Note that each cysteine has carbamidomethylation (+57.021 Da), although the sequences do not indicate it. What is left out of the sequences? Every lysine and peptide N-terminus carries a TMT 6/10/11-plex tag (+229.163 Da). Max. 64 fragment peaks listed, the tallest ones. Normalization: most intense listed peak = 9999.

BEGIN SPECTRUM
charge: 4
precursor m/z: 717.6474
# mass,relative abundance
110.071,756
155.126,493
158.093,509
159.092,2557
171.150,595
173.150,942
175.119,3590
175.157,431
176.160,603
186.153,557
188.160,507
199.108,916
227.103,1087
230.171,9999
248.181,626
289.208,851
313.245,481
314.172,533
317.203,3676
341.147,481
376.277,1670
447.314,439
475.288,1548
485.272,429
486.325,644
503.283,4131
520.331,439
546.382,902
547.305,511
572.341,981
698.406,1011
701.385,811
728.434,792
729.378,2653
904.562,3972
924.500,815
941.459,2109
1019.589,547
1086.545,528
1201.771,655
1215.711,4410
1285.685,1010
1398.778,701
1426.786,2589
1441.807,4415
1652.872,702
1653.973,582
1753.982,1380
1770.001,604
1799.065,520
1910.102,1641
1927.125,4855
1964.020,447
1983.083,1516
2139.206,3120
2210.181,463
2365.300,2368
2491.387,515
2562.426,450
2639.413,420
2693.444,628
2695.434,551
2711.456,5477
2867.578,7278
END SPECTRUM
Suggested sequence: SWPEPDQKPEPVDKVAAMR - very high
Modifications: only the fixed ones | Formula: C120[13C]12H210N29[15N]3O36S | Calculated monoisotopic mass: 2866.5620 Da | Mass error: -0.5 ppm | Stretches of unproven order: P3-E4, P5-D6, P9-E10, P11-V12, V15-A16
Assigned peaks: 175.119: y1 +R, 547.305: y5, 904.562: y6 +K, 1019.589: y7 +D, 1215.711: y9 +PV, 1441.807: y11 +PE, 1799.065: y12 +K, 1927.125: y13 +Q, 2139.206: y15 +PD, 2365.300: y17 +PE, 317.203: b1 +S, 503.283: b2 +W, 729.378: b4 +PE, 941.459: b6 +PD, 1426.786: b8 +QK, 1652.872: b10 +PE, 1964.020: b13 +PVD, 2491.387: b16 +KVA, 2562.426: b17 +A, 2693.444: b18 +M, 158.093: y1-NH3, 1910.102: y13-NH3, 485.272: b2-H2O, 289.208: a1, 475.288: a2, 572.341: a3, 701.385: a4, 1398.778: a8, 2867.578: p, 199.108: int(PE-CO), 227.103: int(PE), 341.147: int(PDQ), 486.325: int(QK), 698.406: int(PDQK), 924.500: int(PEPDQK), 159.092: imm(W), 230.171: intact tag

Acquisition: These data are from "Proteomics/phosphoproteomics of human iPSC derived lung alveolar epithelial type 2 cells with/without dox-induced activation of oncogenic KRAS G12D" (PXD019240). Sampled organism(s): Homo sapiens. enzyme=trypsin. The instrument in this experiment was Q Exactive HF-X. Multiply charged fragments may be listed at their singly charged m/z, since the data were charge-deconvoluted.